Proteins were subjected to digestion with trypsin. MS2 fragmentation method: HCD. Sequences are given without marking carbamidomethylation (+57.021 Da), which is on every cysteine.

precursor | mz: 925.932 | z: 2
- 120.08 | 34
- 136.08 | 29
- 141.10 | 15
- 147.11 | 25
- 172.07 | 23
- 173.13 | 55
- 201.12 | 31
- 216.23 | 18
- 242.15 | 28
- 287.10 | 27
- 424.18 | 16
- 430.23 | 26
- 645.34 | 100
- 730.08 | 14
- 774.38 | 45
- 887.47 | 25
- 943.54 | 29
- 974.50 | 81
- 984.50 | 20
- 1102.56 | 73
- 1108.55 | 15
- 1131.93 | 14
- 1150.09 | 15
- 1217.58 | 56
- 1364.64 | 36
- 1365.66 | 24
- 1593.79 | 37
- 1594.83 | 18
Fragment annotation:
645.34 → y5
974.50 → y8
1102.56 → y10
1217.58 → y11
173.13 → a2
774.38 → y6
1364.64 → y12
120.08 → imm. F
201.12 → b2
287.10 → NGD internal
887.47 → y7
172.07 → NG internal
Proposed peptide: SLNGDFDGASIEPMLER
Estimated confidence: 99%
Other contenders: none close
PTMs: none; Chemical formula: C78H123N21O29S; Monoisotopic mass: 1849.8516 Da; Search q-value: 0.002; Observed mass: 1849.849 Da; Termini: one end was not made by the enzyme; Residues the ladder does not order: S1-L2, N3-D5, G8-A9, P13-R17